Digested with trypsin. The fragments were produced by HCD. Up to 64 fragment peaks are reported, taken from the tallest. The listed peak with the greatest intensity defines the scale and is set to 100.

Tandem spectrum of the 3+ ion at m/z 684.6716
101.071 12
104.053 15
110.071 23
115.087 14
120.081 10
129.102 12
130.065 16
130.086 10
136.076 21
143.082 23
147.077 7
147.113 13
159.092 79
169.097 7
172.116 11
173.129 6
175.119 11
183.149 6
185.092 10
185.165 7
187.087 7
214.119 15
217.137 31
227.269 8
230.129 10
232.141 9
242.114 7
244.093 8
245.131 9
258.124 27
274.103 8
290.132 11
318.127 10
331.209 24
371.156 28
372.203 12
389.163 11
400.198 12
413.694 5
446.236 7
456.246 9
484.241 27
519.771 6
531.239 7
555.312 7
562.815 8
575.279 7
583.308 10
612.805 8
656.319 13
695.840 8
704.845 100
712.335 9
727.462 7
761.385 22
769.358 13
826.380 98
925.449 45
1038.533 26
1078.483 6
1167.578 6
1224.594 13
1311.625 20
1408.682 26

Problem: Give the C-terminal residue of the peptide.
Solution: Arginine (R).

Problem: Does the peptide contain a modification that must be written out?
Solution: No, there is none to report.

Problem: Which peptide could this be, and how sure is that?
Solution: AAAWMLPSGELVGGHEDVGR (prob. 99%)

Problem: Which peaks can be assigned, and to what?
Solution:
mz,ion
704.845,y14(2+)
826.380,y8
159.092,immonium W
925.449,y9
217.137,int(ML-28)
371.156,int(PSGE)
258.124,int(AW)
484.241,int(PSGEL)
1408.682,y14
1038.533,y10
331.209,y3
143.082,b2
110.071,immonium H
761.385,y15(2+)
1311.625,y13
214.119,b3
104.053,immonium M
115.087,a2
769.358,y7
1224.594,y12
656.319,y13(2+)
400.198,b4
372.203,a4
290.132,int(WM-28)
389.163,int(AWM)
175.119,y1
185.092,int(PS)
318.127,int(WM)
583.308,int(PSGELV)
230.129,int(AW-28)
232.141,y2
245.131,int(ML)
712.335,y6
612.805,y12(2+)
274.103,int(SGE)
695.840,y14-18(2+)
575.279,y5
446.236,y4
531.239,b5
242.114,int(PSG)
519.771,y10(2+)
1167.578,y11
413.694,y8(2+)

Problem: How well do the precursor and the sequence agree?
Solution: With a calculated m/z of 684.6704, the error comes to +1.7 ppm.